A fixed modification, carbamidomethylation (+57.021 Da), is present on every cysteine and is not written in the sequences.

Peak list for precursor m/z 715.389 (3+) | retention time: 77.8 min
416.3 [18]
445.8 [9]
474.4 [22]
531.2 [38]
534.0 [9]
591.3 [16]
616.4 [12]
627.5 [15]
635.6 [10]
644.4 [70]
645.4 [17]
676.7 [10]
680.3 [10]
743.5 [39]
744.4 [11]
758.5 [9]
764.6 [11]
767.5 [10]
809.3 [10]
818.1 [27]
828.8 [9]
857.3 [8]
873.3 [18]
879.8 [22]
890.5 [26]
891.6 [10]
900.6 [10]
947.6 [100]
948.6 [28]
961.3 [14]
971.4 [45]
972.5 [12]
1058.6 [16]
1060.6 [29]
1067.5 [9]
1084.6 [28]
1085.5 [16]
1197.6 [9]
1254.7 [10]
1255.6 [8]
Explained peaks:
416.3  y3
445.8  y7²⁺
474.4  y8²⁺
531.2  y4 or y9²⁺
534.0  b10-H2O²⁺
644.4  y5
645.4  y5 isotope
743.5  y6
744.4  y6 isotope
758.5  y13-H2O²⁺
767.5  y13²⁺
818.1  y14²⁺
890.5  y7
891.6  y7 isotope
947.6  y8
948.6  y8 isotope
971.4  b9
972.5  b9 isotope
1060.6  y9
1084.6  b10
1085.5  b10 isotope
1197.6  b11
1254.7  b12
1255.6  b12 isotope
Sequences that fit:
- [Gln->pyro-Glu]-QVGNKTECALLGFVLDLKR	99%
Share of listed intensity explained: 75%
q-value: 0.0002
Neutral mass: 2143.145 Da
Order not fixed by the main ion series: Q1-K5, E7-A9, L15-D16, L17-R19

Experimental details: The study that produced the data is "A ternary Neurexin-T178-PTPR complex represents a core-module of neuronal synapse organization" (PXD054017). The study's record names Mus musculus and Rattus norvegicus. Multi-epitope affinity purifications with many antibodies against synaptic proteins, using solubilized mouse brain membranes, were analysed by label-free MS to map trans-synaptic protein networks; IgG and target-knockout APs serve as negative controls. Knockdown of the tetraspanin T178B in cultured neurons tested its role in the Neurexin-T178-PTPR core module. Sample details: material: brain membrane fraction; treatment: affinity purification with anti-GBRA1; method: Orbitrap Elite, CID top10. Cleaved with trypsin. Fragment masses are of low resolution, good to about 0.5 m/z.